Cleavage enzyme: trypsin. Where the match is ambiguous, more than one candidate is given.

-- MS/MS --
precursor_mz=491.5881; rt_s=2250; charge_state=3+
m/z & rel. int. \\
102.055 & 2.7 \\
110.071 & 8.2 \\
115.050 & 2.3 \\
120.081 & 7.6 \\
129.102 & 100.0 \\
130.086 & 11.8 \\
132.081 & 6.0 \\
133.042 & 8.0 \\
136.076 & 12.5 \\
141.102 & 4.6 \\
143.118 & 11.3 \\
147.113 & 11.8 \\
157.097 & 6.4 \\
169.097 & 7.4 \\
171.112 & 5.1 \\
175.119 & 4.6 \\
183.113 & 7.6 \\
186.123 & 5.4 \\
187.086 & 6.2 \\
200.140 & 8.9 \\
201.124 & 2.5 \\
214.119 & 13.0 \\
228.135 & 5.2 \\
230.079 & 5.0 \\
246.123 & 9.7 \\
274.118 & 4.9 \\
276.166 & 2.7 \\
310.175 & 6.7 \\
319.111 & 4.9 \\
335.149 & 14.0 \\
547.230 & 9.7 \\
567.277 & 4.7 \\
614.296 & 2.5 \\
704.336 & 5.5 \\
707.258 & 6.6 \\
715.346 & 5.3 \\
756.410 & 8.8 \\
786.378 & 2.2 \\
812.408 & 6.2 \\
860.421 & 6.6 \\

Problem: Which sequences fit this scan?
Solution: [+57.0215]-VGVATQGVHAGEYK
Confidence: 85%
Close rivals: other, 15%

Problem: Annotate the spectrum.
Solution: y1 (147.113) | y2 (310.175) | y5 (567.277) | y6 (704.336) | y8 (860.421) | b1 (157.097) | b2 (214.119) | y1-NH3 (130.086) | y7-NH3 (786.378) | a1 (129.102) | a2 (186.123) | internal VA-CO (143.118) | internal VA (171.112) | internal GVA (228.135) | E immonium (102.055) | H immonium (110.071) | Y immonium (136.076)

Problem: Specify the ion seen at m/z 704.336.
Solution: Ion: y6. m/z: 704.336. Corresponds to the last 6 residues (HAGEYK), charge 1+.